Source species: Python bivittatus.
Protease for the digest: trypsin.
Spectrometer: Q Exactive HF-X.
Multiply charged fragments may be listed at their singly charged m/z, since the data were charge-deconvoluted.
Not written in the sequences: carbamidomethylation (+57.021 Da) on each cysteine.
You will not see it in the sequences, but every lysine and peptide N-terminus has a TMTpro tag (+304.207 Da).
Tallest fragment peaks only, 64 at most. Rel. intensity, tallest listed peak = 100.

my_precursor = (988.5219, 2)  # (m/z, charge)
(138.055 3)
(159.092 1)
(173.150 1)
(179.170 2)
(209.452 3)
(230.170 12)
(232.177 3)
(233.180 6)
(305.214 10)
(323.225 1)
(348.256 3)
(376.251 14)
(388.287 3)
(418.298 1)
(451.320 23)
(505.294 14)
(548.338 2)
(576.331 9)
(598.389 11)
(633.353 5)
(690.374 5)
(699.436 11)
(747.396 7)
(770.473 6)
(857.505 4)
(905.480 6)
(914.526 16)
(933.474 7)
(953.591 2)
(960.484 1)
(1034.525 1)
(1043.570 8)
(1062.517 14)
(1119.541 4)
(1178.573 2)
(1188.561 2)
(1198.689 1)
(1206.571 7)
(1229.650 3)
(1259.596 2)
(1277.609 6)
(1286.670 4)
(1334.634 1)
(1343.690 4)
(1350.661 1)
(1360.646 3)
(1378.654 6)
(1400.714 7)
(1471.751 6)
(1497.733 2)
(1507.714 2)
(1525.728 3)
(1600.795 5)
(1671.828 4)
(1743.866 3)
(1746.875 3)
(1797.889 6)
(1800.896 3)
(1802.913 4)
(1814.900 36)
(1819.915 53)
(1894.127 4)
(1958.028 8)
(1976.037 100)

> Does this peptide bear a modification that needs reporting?
No, there is none to report.

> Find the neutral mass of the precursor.
It is 1975.029 Da, since (m/z − 1.00728) × 2 gives that value.

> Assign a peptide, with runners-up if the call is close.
{"AEAGGGWEGSATFK": 0.99}

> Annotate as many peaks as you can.
| m/z | ion |
|---|---|
| 451.32 | y1 |
| 598.39 | y2 |
| 699.44 | y3 |
| 770.47 | y4 |
| 857.51 | y5 |
| 914.53 | y6 |
| 1043.57 | y7 |
| 1229.65 | y8 |
| 1286.67 | y9 |
| 1343.69 | y10 |
| 1400.71 | y11 |
| 1471.75 | y12 |
| 1600.80 | y13 |
| 376.25 | b1 |
| 505.29 | b2 |
| 576.33 | b3 |
| 633.35 | b4 |
| 690.37 | b5 |
| 747.40 | b6 |
| 933.47 | b7 |
| 1062.52 | b8 |
| 1119.54 | b9 |
| 1206.57 | b10 |
| 1277.61 | b11 |
| 1378.65 | b12 |
| 1525.73 | b13 |
| 1188.56 | b10-H2O |
| 1259.60 | b11-H2O |
| 1360.65 | b12-H2O |
| 1507.71 | b13-H2O |
| 348.26 | a1 |
| 548.34 | a3 |
| 905.48 | a7 |
| 1034.53 | a8 |
| 1178.57 | a10 |
| 1350.66 | a12 |
| 1497.73 | a13 |
| 1976.04 | prec |
| 159.09 | Imm-W |
| 305.21 | intact tag |